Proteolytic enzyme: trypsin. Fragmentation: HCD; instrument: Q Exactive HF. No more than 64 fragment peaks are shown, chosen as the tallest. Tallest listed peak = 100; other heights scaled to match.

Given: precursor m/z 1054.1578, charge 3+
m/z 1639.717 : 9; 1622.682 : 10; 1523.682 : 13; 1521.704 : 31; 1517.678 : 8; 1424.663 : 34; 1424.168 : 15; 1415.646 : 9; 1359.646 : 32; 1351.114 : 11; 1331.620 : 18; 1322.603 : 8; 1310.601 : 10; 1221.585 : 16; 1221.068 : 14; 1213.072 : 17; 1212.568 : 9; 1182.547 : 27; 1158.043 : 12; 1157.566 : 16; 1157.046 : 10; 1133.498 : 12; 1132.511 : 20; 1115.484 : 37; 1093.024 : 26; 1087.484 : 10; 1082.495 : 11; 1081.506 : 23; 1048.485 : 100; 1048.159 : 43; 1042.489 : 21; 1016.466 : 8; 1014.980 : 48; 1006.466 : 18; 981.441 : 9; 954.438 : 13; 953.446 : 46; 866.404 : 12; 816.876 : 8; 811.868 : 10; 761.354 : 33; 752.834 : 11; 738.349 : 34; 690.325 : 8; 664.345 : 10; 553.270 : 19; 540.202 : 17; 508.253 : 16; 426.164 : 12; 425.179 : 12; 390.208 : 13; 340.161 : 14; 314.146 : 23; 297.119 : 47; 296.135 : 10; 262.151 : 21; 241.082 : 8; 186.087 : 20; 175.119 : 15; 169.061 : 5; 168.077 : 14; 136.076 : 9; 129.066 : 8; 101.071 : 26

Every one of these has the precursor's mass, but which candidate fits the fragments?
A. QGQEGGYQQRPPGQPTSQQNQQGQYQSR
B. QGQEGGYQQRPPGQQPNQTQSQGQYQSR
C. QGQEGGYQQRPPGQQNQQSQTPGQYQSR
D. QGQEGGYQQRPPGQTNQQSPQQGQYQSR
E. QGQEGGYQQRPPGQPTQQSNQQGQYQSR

B, which is QGQEGGYQQRPPGQQPNQTQSQGQYQSR.

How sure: 99%
Identified fragments:
101.071: a1
136.076: immonium Y
168.077: b2-H2O
169.061: b2-NH3
175.119: y1
186.087: b2
262.151: y2
296.135: b3-H2O
297.119: b3-NH3
314.146: b3
340.161: internal QPN
390.208: y3
425.179: b4-H2O
426.164: b4-NH3
508.253: internal PPGQQ
540.202: b6-NH3
553.270: y4
738.349: y6
752.834: y13-NH3²⁺
761.354: y13²⁺
811.868: b15-NH3²⁺
816.876: y14-NH3²⁺
866.404: y7
953.446: y8
981.441: b18-NH3²⁺
1006.466: y18-NH3²⁺
1014.980: y18²⁺
1048.159: parent-H2O³⁺
1048.485: parent-NH3³⁺
1081.506: y9
1093.024: y19²⁺
1115.484: b10-NH3
1132.511: b10
1157.046: y20²⁺
1182.547: y10
1212.568: y21-NH3²⁺
1213.072: y21-NH3²⁺ 13C
1221.068: y21²⁺
1310.601: y11
1322.603: y23-NH3²⁺
1351.114: y24-NH3²⁺
1359.646: y24²⁺
1415.646: y25-NH3²⁺
1424.168: y25²⁺
1424.663: y12
1521.704: y13